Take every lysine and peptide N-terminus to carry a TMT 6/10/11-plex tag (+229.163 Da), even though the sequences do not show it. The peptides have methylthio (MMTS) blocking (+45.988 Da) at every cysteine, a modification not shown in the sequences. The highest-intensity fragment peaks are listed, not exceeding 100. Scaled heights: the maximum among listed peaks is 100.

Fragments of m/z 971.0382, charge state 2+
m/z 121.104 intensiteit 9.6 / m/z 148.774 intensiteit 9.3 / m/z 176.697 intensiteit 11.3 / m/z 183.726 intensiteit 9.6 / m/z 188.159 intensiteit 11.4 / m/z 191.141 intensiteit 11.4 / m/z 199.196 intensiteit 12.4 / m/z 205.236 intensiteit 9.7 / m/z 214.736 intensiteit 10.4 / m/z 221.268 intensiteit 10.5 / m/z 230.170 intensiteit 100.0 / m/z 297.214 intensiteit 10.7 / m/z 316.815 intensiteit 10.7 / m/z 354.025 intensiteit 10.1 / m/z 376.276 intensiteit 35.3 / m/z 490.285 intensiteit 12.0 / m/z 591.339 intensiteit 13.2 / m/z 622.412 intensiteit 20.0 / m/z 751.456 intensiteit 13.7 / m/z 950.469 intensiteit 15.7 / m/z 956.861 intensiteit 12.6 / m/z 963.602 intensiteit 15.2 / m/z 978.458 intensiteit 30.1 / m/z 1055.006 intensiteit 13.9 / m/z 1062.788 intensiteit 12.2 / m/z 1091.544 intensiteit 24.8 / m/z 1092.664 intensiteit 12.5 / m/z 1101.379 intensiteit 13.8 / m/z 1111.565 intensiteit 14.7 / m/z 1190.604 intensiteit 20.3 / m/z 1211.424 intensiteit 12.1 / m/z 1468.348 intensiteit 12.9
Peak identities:
y1 +K 376.276
y3 +FV 622.412
y4 +E 751.456
y6 +LV 963.602
y7 +E 1092.664
b2 +PY 490.285
b3 +T 591.339
b6 +EEE 978.458
b7 +L 1091.544
b8 +V 1190.604
a6 950.469
cleaved tag 230.170
Proposed peptide: PYTEEELVEFVK
Assignment confidence: high, 99%
Modified residues: only the fixed ones; Elemental formula: C85[13C]8H143N15[15N]2O27; Bonds covered: 8 of 11; Protein match: Calsequestrin-2 (CASQ2, P31235); Residues: 231-242; Protein's organism: Oryctolagus cuniculus

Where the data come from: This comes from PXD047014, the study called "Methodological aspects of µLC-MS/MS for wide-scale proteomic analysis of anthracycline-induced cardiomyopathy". Sample: Oryctolagus cuniculus. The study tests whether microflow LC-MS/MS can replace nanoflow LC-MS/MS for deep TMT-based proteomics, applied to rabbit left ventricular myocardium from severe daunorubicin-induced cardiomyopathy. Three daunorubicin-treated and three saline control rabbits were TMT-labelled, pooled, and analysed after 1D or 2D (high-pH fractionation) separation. Sample conditions: strain: New Zealand White; material: left ventricular myocardium; tmt channels: daunorubicin-treated and saline control, 3 animals each. Enzyme used for proteolysis: trypsin. Mass spectrometer Q Exactive, fragmentation HCD.